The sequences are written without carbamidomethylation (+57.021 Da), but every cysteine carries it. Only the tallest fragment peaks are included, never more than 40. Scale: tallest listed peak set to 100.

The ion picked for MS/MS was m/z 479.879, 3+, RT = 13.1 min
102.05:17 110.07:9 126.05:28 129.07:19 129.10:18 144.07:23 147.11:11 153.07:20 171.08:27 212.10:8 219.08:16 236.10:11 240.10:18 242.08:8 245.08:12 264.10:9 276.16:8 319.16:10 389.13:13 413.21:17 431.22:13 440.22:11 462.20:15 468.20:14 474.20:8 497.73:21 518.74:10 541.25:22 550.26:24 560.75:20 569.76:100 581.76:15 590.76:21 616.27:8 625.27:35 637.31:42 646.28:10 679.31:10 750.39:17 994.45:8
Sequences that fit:
1. [+42.0106]-EQGSDEISHHEK, 0.99
Formula: C58H88N18O25 | Intensity explained: 59% | Precursor neutral mass: 1436.615 Da | Residues the ladder does not order: E1-Q2, S8-H9
Peaks accounted for: 569.76 (y10++), 637.31 (y5), 625.27 (y11-NH3++), 144.07 (a1), 541.25 (y9++), 497.73 (y8++), 560.75 (y10-H2O++), 129.10 (y1-H2O), 750.39 (y6), 102.05 (immonium E), 413.21 (y3), 389.13 (internal GSDE), 431.22 (y7-H2O++), 245.08 (internal DE), 147.11 (y1), 440.22 (y7++), 319.16 (y5++), 110.07 (immonium H), 276.16 (y2), 474.20 (p-NH3+++)

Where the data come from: In terms of species, the sample is from Homo sapiens. Proteolysis was carried out with trypsin. Ion dissociation was performed by HCD.